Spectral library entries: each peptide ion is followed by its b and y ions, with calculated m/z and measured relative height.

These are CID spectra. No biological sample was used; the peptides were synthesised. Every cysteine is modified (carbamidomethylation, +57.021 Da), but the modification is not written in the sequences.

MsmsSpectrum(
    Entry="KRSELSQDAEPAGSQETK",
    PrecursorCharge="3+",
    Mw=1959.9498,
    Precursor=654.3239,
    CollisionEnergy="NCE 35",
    peaks={248.160: (3, "y2"), 360.680: (2, "y7++"), 377.203: (1, "y3"), 409.206: (50, "y8++"), 415.230: (2, "b7++"), 472.743: (27, "b8++"), 473.727: (2, "y9++"), 501.278: (1, "b4"), 508.262: (8, "b9++"), 572.783: (83, "b10++"), 592.294: (5, "y5"), 614.362: (5, "b5"), 621.310: (11, "b11++"), 630.789: (4, "y12++"), 649.315: (7, "y6"), 685.339: (3, "b13++"), 701.394: (1, "b6"), 720.352: (9, "y7"), 728.855: (3, "b14++"), 817.405: (100, "y8"), 829.453: (4, "b7"), 857.406: (17, "b16++"), 907.929: (6, "b17++"), 916.935: (4, "y17++"), 944.480: (3, "b8"), 946.448: (11, "y9"), 1015.517: (6, "b9"), 1017.485: (13, "y10"), 1132.512: (3, "y11"), 1144.559: (25, "b10")}
)

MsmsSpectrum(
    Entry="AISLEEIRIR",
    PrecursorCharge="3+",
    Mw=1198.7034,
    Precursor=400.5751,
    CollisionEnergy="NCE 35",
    peaks={185.128: (7, "b2"), 279.198: (2, "y4++"), 408.240: (1, "y6++"), 464.782: (3, "y7++"), 508.298: (100, "y8++")}
)

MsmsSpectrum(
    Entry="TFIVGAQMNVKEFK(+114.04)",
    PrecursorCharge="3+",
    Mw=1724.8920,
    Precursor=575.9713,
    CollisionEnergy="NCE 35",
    peaks={249.123: (14, "b2"), 261.156: (2, "y1"), 362.207: (9, "b3"), 408.224: (1, "y2"), 461.276: (5, "b4"), 518.297: (1, "b5"), 604.808: (4, "y9++"), 633.319: (36, "y10++"), 665.362: (2, "y4"), 682.853: (45, "y11++"), 733.379: (2, "b13++"), 739.395: (100, "y12++"), 812.929: (2, "y13++"), 878.473: (1, "y6")}
)

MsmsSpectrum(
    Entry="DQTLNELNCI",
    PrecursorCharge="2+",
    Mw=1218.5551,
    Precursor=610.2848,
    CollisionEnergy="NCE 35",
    peaks={244.093: (11, "b2"), 292.133: (31, "y2"), 345.140: (11, "b3"), 406.175: (70, "y3"), 458.225: (33, "b4"), 519.260: (80, "y4"), 572.267: (72, "b5"), 648.302: (51, "y5"), 701.310: (100, "b6"), 762.345: (97, "y6"), 814.394: (82, "b7"), 875.429: (10, "y7"), 928.437: (37, "b8"), 976.477: (9, "y8"), 1088.468: (32, "b9")}
)

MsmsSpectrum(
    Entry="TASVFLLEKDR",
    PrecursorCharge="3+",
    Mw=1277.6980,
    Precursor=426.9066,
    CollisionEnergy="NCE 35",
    peaks={145.577: (5, "y2++"), 173.092: (8, "b2"), 175.119: (2, "y1"), 387.229: (2, "y6++"), 418.241: (2, "y3"), 460.764: (6, "y7++"), 510.298: (5, "y8++"), 552.800: (1, "b10++"), 553.814: (100, "y9++"), 589.332: (5, "y10++")}
)

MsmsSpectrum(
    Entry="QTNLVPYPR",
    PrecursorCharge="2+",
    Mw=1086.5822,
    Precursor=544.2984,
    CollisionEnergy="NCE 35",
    peaks={230.114: (4, "b2"), 272.172: (4, "y2"), 435.235: (2, "y3"), 457.241: (9, "b4"), 480.269: (4, "y8++"), 532.288: (100, "y4"), 556.309: (12, "b5"), 631.356: (23, "y5"), 744.440: (4, "y6"), 858.483: (7, "y7")}
)

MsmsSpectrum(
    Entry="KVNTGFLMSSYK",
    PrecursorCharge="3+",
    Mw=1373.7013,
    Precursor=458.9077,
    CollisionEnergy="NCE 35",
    peaks={147.113: (2, "y1"), 199.108: (2, "y3++"), 228.171: (1, "b2"), 242.624: (3, "y4++"), 250.645: (6, "b5++"), 308.144: (35, "y5++"), 310.176: (15, "y2"), 324.179: (16, "b6++"), 342.214: (3, "b3"), 364.686: (53, "y6++"), 380.721: (41, "b7++"), 397.208: (15, "y3"), 438.220: (21, "y7++"), 443.261: (6, "b4"), 446.241: (62, "b8++"), 466.731: (2, "y8++"), 484.240: (65, "y4"), 489.758: (10, "b9++"), 500.283: (26, "b5"), 517.255: (1, "y9++"), 533.273: (3, "b10++"), 574.276: (3, "y10++"), 614.805: (8, "b11++"), 615.281: (100, "y5"), 623.810: (2, "y11++"), 647.351: (72, "b6"), 728.365: (28, "y6"), 760.435: (34, "b7"), 875.433: (3, "y7")}
)

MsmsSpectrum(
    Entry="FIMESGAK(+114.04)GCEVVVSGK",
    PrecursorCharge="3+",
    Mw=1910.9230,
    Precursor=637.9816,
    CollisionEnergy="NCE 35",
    peaks={261.160: (8, "b2"), 291.166: (2, "y3"), 390.235: (3, "y4"), 392.200: (1, "b3"), 467.737: (2, "y9++"), 489.303: (4, "y5"), 521.243: (2, "b4"), 588.372: (5, "y6"), 598.265: (1, "b10++"), 608.275: (2, "b5"), 624.324: (2, "y11++"), 652.835: (6, "y12++"), 662.787: (1, "b11++"), 696.351: (13, "y13++"), 712.321: (1, "b12++"), 717.414: (3, "y7"), 736.333: (2, "b7"), 760.872: (8, "y14++"), 761.855: (10, "b13++"), 826.393: (100, "y15++"), 877.445: (1, "y8"), 882.935: (3, "y16++"), 934.466: (3, "y9"), 978.471: (1, "b8")}
)

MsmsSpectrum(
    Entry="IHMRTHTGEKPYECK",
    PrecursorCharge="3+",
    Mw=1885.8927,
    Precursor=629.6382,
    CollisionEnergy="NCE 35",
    peaks={251.150: (20, "b2"), 307.143: (40, "y2"), 348.655: (1, "y5++"), 382.191: (4, "b3"), 388.703: (8, "b6++"), 412.702: (3, "y6++"), 436.186: (2, "y3"), 439.227: (9, "b7++"), 467.737: (3, "b8++"), 505.734: (6, "y8++"), 532.259: (22, "b9++"), 538.292: (2, "b4"), 556.258: (26, "y9++"), 596.306: (52, "b10++"), 599.249: (16, "y4"), 624.788: (2, "y10++"), 639.340: (2, "b5"), 644.833: (2, "b11++"), 675.311: (2, "y11++"), 696.302: (60, "y5"), 726.364: (6, "b12++"), 753.362: (9, "y12++"), 776.398: (25, "b6"), 790.886: (100, "b13++"), 818.882: (82, "y13++"), 824.397: (14, "y6"), 870.901: (32, "b14++"), 877.446: (3, "b7"), 887.412: (6, "y14++"), 934.468: (3, "b8"), 953.440: (2, "y7"), 1010.461: (11, "y8"), 1063.510: (9, "b9"), 1111.509: (5, "y9"), 1191.605: (2, "b10")}
)

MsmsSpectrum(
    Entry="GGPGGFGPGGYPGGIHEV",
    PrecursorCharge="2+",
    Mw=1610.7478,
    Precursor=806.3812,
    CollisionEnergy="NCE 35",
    peaks={269.124: (2, "b4"), 326.146: (4, "b5"), 384.188: (9, "y3"), 473.214: (20, "b6"), 497.272: (2, "y4"), 530.236: (7, "b7"), 541.767: (3, "y11++"), 554.293: (3, "y5"), 570.278: (2, "y12++"), 611.315: (5, "y6"), 627.289: (1, "b8"), 643.812: (5, "y13++"), 672.323: (5, "y14++"), 683.320: (12, "b16++"), 684.310: (10, "b9"), 708.367: (100, "y7"), 741.331: (5, "b10"), 747.842: (38, "b17++"), 749.360: (91, "y16++"), 777.870: (3, "y17++"), 871.431: (12, "y8"), 904.395: (31, "b11"), 928.452: (13, "y9"), 985.474: (6, "y10"), 1001.448: (3, "b12"), 1058.469: (3, "b13"), 1082.526: (59, "y11"), 1115.490: (2, "b14"), 1139.548: (78, "y12"), 1228.575: (11, "b15"), 1286.616: (11, "y13"), 1343.638: (5, "y14"), 1365.633: (2, "b16"), 1400.659: (3, "y15")}
)

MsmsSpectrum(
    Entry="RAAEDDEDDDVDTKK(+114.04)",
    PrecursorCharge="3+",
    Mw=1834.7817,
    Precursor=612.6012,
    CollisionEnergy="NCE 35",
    peaks={195.129: (1, "y2++"), 228.146: (2, "b2"), 245.653: (5, "y3++"), 299.183: (5, "b3"), 303.166: (2, "y4++"), 329.643: (4, "b6++"), 352.701: (7, "y5++"), 389.251: (8, "y2"), 394.164: (4, "b7++"), 410.214: (8, "y6++"), 428.225: (16, "b4"), 451.678: (6, "b8++"), 467.727: (12, "y7++"), 490.298: (28, "y3"), 509.191: (8, "b9++"), 525.241: (15, "y8++"), 543.252: (20, "b5"), 566.705: (35, "b10++"), 589.762: (10, "y9++"), 605.325: (68, "y4"), 616.239: (1, "b11++"), 647.276: (8, "y10++"), 658.279: (28, "b6"), 673.753: (6, "b12++"), 704.394: (30, "y5"), 724.276: (7, "b13++"), 769.310: (5, "y12++"), 787.322: (30, "b7"), 788.324: (100, "b14++"), 804.829: (3, "y13++"), 819.421: (17, "y6"), 902.349: (15, "b8"), 934.448: (9, "y7"), 1017.376: (8, "b9"), 1049.475: (6, "y8"), 1132.402: (32, "b10"), 1231.471: (2, "b11"), 1346.498: (1, "b12")}
)

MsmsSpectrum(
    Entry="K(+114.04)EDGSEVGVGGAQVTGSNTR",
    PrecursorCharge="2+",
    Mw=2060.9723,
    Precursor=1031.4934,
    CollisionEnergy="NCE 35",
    peaks={372.188: (5, "b2"), 390.210: (3, "y3"), 477.242: (4, "y4"), 487.215: (15, "b3"), 534.263: (19, "y5"), 544.236: (3, "b4"), 602.307: (1, "y13++"), 631.268: (5, "b5"), 635.311: (45, "y6"), 651.842: (1, "y14++"), 714.342: (1, "b14++"), 734.379: (22, "y7"), 760.311: (13, "b6"), 845.903: (1, "y18++"), 859.379: (46, "b7"), 862.438: (21, "y8"), 916.401: (9, "b8"), 933.475: (9, "y9"), 990.496: (19, "y10"), 1015.469: (45, "b9"), 1047.518: (100, "y11"), 1072.491: (9, "b10"), 1129.512: (4, "b11"), 1146.586: (15, "y12"), 1200.549: (13, "b12"), 1203.608: (96, "y13"), 1302.676: (33, "y14"), 1328.608: (13, "b13"), 1427.676: (25, "b14"), 1431.719: (10, "y15"), 1518.751: (4, "y16"), 1528.724: (16, "b15"), 1575.772: (21, "y17"), 1585.745: (3, "b16"), 1672.777: (3, "b17"), 1690.799: (12, "y18"), 1786.820: (3, "b18"), 1887.868: (4, "b19")}
)

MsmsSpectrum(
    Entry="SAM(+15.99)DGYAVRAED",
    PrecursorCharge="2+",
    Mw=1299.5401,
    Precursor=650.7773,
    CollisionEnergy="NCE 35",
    peaks={263.087: (4, "y2"), 306.112: (2, "b3"), 330.669: (2, "y6++"), 334.124: (6, "y3"), 412.201: (3, "y7++"), 421.139: (15, "b4"), 440.712: (1, "y8++"), 478.160: (6, "b5"), 484.219: (5, "b9++"), 490.226: (86, "y4"), 519.737: (3, "b10++"), 571.743: (38, "y10++"), 584.259: (100, "b11++"), 589.294: (33, "y5"), 607.261: (7, "y11++"), 641.224: (36, "b6"), 660.331: (52, "y6"), 712.261: (19, "b7"), 811.329: (39, "b8"), 823.394: (16, "y7"), 880.416: (21, "y8"), 967.430: (20, "b9"), 995.443: (21, "y9"), 1038.467: (13, "b10"), 1142.478: (3, "y10")}
)